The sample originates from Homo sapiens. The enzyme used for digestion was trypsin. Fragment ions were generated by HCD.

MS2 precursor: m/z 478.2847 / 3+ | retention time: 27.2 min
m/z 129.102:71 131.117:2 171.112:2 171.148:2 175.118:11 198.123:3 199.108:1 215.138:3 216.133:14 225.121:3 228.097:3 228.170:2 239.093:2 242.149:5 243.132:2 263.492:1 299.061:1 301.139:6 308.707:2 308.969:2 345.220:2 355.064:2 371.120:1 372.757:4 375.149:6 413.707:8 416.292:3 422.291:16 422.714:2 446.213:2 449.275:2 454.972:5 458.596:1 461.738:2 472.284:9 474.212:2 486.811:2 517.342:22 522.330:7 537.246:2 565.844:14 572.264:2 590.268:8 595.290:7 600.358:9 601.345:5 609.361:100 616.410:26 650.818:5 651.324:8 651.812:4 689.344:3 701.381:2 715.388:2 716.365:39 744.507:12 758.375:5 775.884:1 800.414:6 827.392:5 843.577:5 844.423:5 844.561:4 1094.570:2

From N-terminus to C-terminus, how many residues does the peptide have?
It contains 13 residues.

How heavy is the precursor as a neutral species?
That works out to 1431.832 Da: (m/z − 1.00728) × 3.

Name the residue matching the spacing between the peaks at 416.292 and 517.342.
Between the peaks lies a gap of 101.050, matching threonine (T), for which the residue mass is 101.048.

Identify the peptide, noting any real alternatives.
SKSSAEVKVTIKR (0.99)

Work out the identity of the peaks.
175.118: y1, 416.292: y3, 517.342: y4, 616.410: y5, 308.707: y5++, 744.507: y6, 372.757: y6++, 843.577: y7, 422.291: y7++, 486.811: y8++, 522.330: y9++, 565.844: y10++, 609.361: y11++, 449.275: y12+++, 216.133: b2, 590.268: b6, 689.344: b7, 600.358: y11-H2O++, 198.123: b2-H2O, 199.108: b2-NH3, 572.264: b6-H2O, 800.414: b8-NH3, 472.284: precursor-H2O+++, 215.138: internal TI, 228.170: internal VK, 375.149: internal SSAE